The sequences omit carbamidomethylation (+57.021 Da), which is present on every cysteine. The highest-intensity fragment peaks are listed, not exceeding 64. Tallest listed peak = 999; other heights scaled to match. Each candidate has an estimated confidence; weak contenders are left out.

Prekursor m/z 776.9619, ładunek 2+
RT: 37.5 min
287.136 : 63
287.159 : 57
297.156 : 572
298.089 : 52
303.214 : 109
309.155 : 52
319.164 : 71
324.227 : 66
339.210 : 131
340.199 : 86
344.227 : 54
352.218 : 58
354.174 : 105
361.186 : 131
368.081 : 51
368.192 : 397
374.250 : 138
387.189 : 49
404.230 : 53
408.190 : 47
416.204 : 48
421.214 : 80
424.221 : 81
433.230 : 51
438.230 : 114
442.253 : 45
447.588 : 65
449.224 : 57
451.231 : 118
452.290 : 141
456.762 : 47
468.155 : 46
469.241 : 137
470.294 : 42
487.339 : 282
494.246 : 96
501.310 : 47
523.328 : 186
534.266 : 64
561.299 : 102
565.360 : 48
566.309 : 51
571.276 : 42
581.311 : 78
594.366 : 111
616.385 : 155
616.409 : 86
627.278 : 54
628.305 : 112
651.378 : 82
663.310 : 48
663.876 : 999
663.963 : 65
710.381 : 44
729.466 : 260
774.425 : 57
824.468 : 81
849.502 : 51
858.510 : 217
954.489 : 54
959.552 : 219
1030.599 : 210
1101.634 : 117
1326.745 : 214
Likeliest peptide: IIPGAAATEIELAKR
Match probability: 0.99
Modifications: none | Formula: C69H121N19O21 | Precursor mass error: +7.0 ppm | Matched intensity: 54% | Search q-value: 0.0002 | Neutral mass: 1551.909 Da
Interpreted peaks:
297.16 → int(PGAA)
303.21 → y2
324.23 → b3
374.25 → y3
452.29 → b5
469.24 → int(PGAAAT)
487.34 → y4
523.33 → b6
594.37 → b7
616.39 → y5
663.88 → y13^2
729.47 → y6
858.51 → y7
959.55 → y8
1030.60 → y9
1101.63 → y10
1326.75 → y13

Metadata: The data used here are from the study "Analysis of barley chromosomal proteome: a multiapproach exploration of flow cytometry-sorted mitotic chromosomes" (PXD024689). The specimen is from Hordeum vulgare. Conditions of this sample: strain: Morex. The proteins were cleaved with trypsin. Instrument = maXis.